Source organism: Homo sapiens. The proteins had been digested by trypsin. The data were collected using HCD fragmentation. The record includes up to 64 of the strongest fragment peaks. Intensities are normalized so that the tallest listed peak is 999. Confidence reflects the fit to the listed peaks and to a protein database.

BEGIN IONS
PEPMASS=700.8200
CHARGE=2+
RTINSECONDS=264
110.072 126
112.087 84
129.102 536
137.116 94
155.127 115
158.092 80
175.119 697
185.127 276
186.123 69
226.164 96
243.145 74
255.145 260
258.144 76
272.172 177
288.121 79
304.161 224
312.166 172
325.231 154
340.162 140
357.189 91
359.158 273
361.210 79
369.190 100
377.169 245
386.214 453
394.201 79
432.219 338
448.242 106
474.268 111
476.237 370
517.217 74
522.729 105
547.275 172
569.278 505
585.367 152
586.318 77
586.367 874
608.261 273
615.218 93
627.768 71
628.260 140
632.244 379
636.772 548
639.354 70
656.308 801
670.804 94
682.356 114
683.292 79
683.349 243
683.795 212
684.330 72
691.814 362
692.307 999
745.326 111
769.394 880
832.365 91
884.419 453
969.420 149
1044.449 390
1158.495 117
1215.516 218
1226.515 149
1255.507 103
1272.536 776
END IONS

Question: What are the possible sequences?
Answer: {"KGGNC(+57.02)DLSHQER": "confident"}

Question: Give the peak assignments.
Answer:
110.072  Imm-H
112.087  Imm-R-NH3
158.092  y1-NH3
175.119  y1
186.123  b2
243.145  b3
304.161  y2
340.162  b4-NH3
357.189  b4
432.219  y3
517.217  b5
522.729  y8^2+
569.278  y4
608.261  y10^2+
615.218  b6-NH3
627.768  y11-H2O^2+
628.260  y11-NH3^2+
632.244  b6
636.772  y11^2+
656.308  y5
691.814  prec-H2O^2+
692.307  prec-NH3^2+
745.326  b7
769.394  y6
832.365  b8
884.419  y7
969.420  b9
1044.449  y8
1158.495  y9
1215.516  y10
1226.515  b11
1255.507  y11-NH3
1272.536  y11

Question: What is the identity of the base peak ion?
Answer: For m/z 692.307, the assignment is prec-NH3^2+: the whole peptide after loss of ammonia.

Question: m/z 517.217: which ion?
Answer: Peak m/z 517.217 -> b5: the first 5 residues (KGGNC), charge 1+.

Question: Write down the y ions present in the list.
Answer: y1, y2, y3, y4, y5, y6, y7, y8, y9, y10 and y11.

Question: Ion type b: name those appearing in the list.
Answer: b2, b3, b4, b5, b6, b7, b8, b9 and b11.